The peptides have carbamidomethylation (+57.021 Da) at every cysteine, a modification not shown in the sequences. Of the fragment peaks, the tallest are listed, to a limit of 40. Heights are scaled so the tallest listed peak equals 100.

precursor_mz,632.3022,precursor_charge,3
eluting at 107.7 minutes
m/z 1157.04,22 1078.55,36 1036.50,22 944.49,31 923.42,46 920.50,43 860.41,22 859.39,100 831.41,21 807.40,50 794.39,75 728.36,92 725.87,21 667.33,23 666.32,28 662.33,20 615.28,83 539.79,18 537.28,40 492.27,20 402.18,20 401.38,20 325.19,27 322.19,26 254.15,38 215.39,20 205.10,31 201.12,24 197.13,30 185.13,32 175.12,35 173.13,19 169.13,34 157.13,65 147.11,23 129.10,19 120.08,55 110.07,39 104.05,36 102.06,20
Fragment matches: 175.12 (y(1)) | 322.19 (y(2)) | 537.28 (y(4)) | 666.32 (y(5)) | 794.39 (y(6)) | 923.42 (y(7)) | 1036.50 (y(8)) | 615.28 (b(5)) | 728.36 (b(6)) | 859.39 (b(7)) | 831.41 (a(7)) | 102.06 (Imm-E) | 104.05 (Imm-M) | 120.08 (Imm-F)
Candidate sequences:
- DRVEDLMLEQESQFR - 0.99
Mods: none
Precursor mass error: -2.3 ppm
Matched intensity: 48%
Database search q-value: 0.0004

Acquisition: Derived from Sus scrofa domesticus. Protease for the digest: trypsin. Which instrument and fragmentation? Q Exactive HF and HCD.